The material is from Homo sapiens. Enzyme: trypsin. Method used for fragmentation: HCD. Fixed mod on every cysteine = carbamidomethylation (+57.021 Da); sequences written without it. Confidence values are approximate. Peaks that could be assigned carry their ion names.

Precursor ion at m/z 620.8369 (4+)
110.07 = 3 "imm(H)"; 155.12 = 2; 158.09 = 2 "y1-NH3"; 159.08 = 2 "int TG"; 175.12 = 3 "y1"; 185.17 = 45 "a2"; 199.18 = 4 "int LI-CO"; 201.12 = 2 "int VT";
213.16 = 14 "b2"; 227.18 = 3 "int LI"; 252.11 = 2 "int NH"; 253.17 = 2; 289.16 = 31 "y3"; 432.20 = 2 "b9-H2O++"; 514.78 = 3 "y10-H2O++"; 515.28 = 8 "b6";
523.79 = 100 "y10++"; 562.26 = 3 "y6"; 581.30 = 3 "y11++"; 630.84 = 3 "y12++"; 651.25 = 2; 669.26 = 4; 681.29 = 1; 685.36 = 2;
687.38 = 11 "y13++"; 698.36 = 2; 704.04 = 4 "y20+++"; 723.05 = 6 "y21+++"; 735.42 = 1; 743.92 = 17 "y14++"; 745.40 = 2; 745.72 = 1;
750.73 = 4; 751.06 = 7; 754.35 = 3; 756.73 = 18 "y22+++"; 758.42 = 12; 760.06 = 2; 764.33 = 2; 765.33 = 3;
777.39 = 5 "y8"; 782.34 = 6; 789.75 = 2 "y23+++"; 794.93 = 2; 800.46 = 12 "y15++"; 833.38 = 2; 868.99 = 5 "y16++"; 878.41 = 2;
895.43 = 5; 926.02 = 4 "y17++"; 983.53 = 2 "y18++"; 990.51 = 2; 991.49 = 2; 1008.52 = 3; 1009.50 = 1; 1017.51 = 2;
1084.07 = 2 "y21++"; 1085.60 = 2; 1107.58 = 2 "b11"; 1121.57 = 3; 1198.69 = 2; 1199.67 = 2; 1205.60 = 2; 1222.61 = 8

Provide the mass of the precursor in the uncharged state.
Multiplying (m/z − 1.00728) by 4 gives a neutral mass of 2479.318 Da.

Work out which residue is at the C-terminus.
Arginine, written R.

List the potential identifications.
IVTGGSDNHLILVDLRSKGTDGGR (confident)

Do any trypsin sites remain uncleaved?
The sequence shows 2: after R16 and K18.